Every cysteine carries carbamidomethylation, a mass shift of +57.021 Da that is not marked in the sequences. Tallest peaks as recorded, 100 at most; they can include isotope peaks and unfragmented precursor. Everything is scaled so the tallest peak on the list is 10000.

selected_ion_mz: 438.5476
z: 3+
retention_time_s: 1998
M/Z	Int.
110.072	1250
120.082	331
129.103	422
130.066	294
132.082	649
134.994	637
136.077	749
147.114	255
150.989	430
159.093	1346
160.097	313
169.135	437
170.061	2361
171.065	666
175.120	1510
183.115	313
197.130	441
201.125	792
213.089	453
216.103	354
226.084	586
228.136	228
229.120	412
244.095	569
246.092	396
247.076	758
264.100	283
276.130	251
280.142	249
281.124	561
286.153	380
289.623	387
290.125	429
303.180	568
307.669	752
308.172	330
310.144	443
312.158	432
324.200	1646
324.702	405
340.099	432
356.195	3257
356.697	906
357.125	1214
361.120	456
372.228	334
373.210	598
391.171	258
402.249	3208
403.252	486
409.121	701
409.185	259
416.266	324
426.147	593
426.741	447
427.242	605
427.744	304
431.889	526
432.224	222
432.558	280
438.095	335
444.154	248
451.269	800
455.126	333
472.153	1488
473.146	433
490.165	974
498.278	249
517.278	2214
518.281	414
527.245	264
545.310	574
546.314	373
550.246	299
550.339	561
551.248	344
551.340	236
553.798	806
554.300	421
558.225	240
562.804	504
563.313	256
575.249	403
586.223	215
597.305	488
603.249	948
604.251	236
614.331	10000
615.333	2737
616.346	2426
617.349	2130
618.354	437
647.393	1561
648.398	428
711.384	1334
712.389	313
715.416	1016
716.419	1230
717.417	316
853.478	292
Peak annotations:
175.120: y1 +R
303.180: y2 +Q
402.249: y3 +V
517.278: y4 +D
614.331: y5 +P
307.669: y5++
711.384: y6 +P
356.195: y6++
244.095: b2 +EN
490.165: b4 +MD
603.249: b5 +L
286.153: y2-NH3
597.305: y5-NH3
226.084: b2-H2O
357.125: b3-H2O
472.153: b4-H2O
586.223: b5-NH3
201.125: internal-DL-CO
213.089: internal-PD
228.136: internal-VQ
229.120: internal-DL
246.092: internal-NM
247.076: internal-MD
310.144: internal-PPD
312.158: internal-PDV
361.120: internal-NMD
308.172: y5++ 13C
356.697: y6++ 13C
403.252: y3 13C
518.281: y4 13C
604.251: b5 13C
615.333: y5 13C
712.389: y6 13C
Matches:
1. ENMDLPPDVQR, 99%
Calculated mass: 1312.6082 Da; Intensity explained: 50%; Bond coverage: 8 of 10; Measured neutral mass: 1312.621 Da

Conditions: Species: Homo sapiens. Proteolytic enzyme: trypsin. MS2 fragmentation method: HCD.